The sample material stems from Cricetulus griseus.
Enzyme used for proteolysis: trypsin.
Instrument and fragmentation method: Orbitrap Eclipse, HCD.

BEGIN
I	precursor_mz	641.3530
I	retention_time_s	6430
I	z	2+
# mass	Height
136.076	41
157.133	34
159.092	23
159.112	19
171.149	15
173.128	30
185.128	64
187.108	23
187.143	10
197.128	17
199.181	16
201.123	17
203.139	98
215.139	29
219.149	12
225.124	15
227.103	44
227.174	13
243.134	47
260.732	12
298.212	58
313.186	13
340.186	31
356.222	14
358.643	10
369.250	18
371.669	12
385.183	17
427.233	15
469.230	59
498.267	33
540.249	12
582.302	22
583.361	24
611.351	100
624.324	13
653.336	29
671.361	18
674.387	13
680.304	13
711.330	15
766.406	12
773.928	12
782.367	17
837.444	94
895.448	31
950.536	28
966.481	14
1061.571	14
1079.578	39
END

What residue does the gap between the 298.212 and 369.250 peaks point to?
Observed 71.038, residue mass 71.037, matched to alanine (A).

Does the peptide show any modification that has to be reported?
No, there is none to report.

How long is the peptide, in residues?
Residues: 14.

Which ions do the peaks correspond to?
* 203.139 = y2+
* 671.361 = y6+
* 185.128 = b2+
* 298.212 = b3+
* 369.250 = b4+
* 611.351 = b8+
* 837.444 = b10+
* 950.536 = b11+
* 1079.578 = b12+
* 895.448 = y10-H2O+
* 966.481 = y11-H2O+
* 1061.571 = b12-H2O+
* 157.133 = a2+
* 199.181 = LI-CO internal
* 215.139 = EI-CO internal
* 225.124 = EI-H2O internal
* 227.103 = PE internal
* 227.174 = LI internal
* 243.134 = EI internal
* 340.186 = PEI internal
* 469.230 = PEIE internal

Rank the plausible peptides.
ALIAGGGAPEIELA, probability 0.99